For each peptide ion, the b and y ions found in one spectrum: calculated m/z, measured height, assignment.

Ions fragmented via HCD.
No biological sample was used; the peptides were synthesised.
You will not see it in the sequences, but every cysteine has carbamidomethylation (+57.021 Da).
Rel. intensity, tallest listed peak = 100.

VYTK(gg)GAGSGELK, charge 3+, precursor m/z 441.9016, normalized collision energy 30
147.113 18 y1
260.197 31 y2
263.139 19 b2
267.150 5 y5^2
303.666 1 b4^2
364.187 2 b3
389.239 4 y3
446.261 18 y4
480.759 27 y9^2
531.283 42 y10^2
533.293 16 y5
590.314 57 y6
606.325 1 b4
612.815 11 y11^2
661.352 18 y7
663.346 1 b5
718.373 100 y8
960.511 8 y9
1061.559 2 y10

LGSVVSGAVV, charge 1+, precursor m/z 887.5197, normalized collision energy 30
171.113 24 b2
258.145 37 b3
357.213 100 b4
456.282 61 b5
600.335 33 b7
671.372 100 b8
770.441 37 b9

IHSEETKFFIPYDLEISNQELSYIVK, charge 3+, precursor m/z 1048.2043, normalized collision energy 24
147.113 18 y1
246.181 27 y2
251.150 55 b2
338.182 9 b3
359.265 23 y3
467.225 5 b4
522.329 18 y4
560.277 9 b9^2
596.267 9 b5
609.361 27 y5
616.819 27 b10^2
647.356 5 y11^2
665.346 9 b11^2
697.315 9 b6
722.445 18 y6
746.877 9 b12^2
804.391 32 b13^2
825.410 9 b7
851.487 23 y7
860.933 18 b14^2
925.454 77 b15^2
955.991 68 y16^2
979.546 18 y8
981.996 36 b16^2
1012.533 9 y17^2
1025.512 14 b17^2
1093.589 36 y9
1119.547 18 b9
1146.563 9 b19^2
1180.621 100 y10
1232.631 100 b10
1267.626 9 b21^2
1293.705 45 y11
1422.747 23 y12
1446.731 9 y24^2
1535.832 9 y13
1650.859 5 y14

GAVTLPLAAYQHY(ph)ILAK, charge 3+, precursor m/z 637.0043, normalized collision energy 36
129.066 20 b2
147.113 70 y1
218.150 49 y2
228.134 24 b3
329.182 31 b4
331.234 20 y3
558.268 9 y8^2
593.786 7 y9^2
629.305 52 y10^2
685.847 24 y11^2
687.348 27 y5
734.373 100 y12^2
790.915 7 y13^2
824.407 39 y6
952.465 7 y7
1115.529 29 y8
1186.566 34 y9
1257.603 34 y10
1467.740 11 y12

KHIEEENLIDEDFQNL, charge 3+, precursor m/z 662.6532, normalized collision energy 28
132.102 31 y1
246.145 57 y2
266.161 5 b2
374.203 10 y3
379.245 10 b3
383.690 3 b6^2
440.712 36 b7^2
497.254 78 b8^2
508.288 8 b4
553.796 24 b9^2
611.309 32 b10^2
637.330 5 b5
675.830 14 b11^2
733.344 100 b12^2
766.373 12 b6
806.878 31 b13^2
870.907 25 b14^2
880.416 45 b7
927.929 14 b15^2
929.429 5 y15^2
993.500 74 b8
1106.584 26 b9
1221.611 4 b10
1465.681 4 b12